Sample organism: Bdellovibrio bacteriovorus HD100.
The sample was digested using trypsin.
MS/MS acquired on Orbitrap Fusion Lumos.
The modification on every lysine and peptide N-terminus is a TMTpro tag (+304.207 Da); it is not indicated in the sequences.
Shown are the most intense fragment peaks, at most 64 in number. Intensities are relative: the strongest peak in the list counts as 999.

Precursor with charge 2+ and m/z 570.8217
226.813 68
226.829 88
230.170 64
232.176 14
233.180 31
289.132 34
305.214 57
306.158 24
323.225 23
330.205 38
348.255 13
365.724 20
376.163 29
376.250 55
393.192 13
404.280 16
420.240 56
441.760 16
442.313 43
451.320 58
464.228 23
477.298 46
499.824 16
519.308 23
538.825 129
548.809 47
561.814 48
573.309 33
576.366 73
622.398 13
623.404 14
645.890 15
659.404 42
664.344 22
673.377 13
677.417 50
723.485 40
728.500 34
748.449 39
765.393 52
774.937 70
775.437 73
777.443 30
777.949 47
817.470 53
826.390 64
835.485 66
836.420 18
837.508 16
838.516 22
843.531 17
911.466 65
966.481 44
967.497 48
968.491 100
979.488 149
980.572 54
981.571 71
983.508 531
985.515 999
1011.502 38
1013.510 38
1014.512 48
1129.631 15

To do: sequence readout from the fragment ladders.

For precursor m/z 570.8217 and charge 2+: neutral mass 1139.629 Da.

The y-ion series, read from the C-terminus, with a start of 19.018 (water plus a proton):
y2 306.158: +287.140 = a gap that may be M + R, or T + W (this step gives no order)
y3 393.192: +87.034 = S
y4 464.228: +71.036 = A
y6 664.344: +200.116 = a gap that may be L/I + S, or T + V (this step gives no order)
y7 765.393: +101.049 = T
Gap from the last y ion to MH+: 375.24 = A with the terminal +304.21

In the b series, reading runs from the N-terminus and begins at a proton (1.007):
b1 376.250: +375.243 = A with the terminal +304.21
b2 477.298: +101.048 = T
b3 576.366: +99.068 = V
b4 677.417: +101.051 = T
b5 748.449: +71.032 = A
b6 835.485: +87.036 = S
Gap between the last b ion and the whole peptide (MH+, less water): 287.14 = a gap that may be M + R, or T + W (this step gives no order)

So far the sequence reads ATVTAS{287.140}, with masses in place of the unread parts.

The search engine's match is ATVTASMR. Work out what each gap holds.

MR weighs 287.142, for the gap of 287.140.
Peptide mass: 1139.629 Da (calculated).

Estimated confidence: 99%
Annotation:
  576.366 b3
  835.485 b6
  305.214 tag ion
  376.250 b1
  817.470 b6-H2O
  765.393 y7
  677.417 b4
  561.814 precursor-H2O²⁺
  477.298 b2
  659.404 b4-H2O
  748.449 b5
  289.132 y2-NH3
  376.163 y3-NH3
  306.158 y2
  464.228 y4
  664.344 y6
  348.255 a1
  393.192 y3